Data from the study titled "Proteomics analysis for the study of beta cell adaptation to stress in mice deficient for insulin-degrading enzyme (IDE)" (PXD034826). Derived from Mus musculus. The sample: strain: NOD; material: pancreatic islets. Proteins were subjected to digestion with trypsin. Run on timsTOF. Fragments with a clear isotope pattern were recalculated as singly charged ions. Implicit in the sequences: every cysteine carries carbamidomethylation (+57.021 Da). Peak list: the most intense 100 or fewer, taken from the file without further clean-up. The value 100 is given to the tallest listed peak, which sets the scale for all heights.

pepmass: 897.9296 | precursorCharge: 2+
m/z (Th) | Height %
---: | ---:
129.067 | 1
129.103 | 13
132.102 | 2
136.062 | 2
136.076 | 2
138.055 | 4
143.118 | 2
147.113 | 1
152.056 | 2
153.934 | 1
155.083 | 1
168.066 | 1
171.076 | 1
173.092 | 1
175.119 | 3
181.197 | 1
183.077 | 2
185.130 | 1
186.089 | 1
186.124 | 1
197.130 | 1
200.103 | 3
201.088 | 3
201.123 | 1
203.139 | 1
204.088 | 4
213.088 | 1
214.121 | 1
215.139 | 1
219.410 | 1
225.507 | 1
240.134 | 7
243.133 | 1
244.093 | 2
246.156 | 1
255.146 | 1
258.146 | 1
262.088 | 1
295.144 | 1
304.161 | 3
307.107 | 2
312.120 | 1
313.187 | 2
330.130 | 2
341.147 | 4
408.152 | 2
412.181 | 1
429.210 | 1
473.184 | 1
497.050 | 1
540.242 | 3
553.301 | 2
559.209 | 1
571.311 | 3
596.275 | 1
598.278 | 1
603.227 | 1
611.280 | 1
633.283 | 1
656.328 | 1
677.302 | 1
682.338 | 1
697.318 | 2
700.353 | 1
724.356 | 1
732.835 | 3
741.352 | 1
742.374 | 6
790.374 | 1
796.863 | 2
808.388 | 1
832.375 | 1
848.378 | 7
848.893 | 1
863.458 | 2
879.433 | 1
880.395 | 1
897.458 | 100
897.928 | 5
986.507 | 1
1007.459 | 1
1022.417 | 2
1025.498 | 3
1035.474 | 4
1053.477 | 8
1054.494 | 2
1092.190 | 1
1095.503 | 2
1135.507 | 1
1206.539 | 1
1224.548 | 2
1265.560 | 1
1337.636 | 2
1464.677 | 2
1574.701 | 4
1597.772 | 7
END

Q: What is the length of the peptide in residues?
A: The peptide is 16 residues long.

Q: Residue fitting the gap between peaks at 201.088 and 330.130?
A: The difference is 129.042, which corresponds to glutamate (E), residue mass 129.043.

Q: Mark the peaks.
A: 132.102 -> y1 +I, 203.139 -> y2 +A, 742.374 -> y7, 879.433 -> y8 +H, 1095.503 -> y10 +SE, 1224.548 -> y11 +E, 1337.636 -> y12 +L, 201.088 -> b2 +EA, 330.130 -> b3 +E, 571.311 -> b5 +KL, 700.353 -> b6 +E, 1053.477 -> b9 +SEH, 1265.560 -> b11 +PD, 633.283 -> b11²⁺, 697.318 -> b12²⁺ +Q, 1464.677 -> b13 +A, 732.835 -> b13²⁺, 796.863 -> b14²⁺ +Q, 832.375 -> b15²⁺ +A, 185.130 -> y2-H2O, 313.187 -> y3-H2O, 724.356 -> y7-H2O, 1206.539 -> y11-H2O, 183.077 -> b2-H2O, 312.120 -> b3-H2O, 553.301 -> b5-H2O, 682.338 -> b6-H2O, 1035.474 -> b9-H2O, 1574.701 -> b14-H2O, 173.092 -> a2, 897.928 -> parent²⁺, 341.147 -> PDQ internal, 412.181 -> PDQA internal, 540.242 -> PDQAQ internal, 611.280 -> PDQAQA internal

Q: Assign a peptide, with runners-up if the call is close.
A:
- EAEKLESEHPDQAQAI, very high, 99%

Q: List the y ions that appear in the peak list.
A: y1, y2, y7, y8, y10, y11 and y12.

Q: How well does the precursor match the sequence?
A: Expected m/z 897.9289; deviation +0.8 ppm.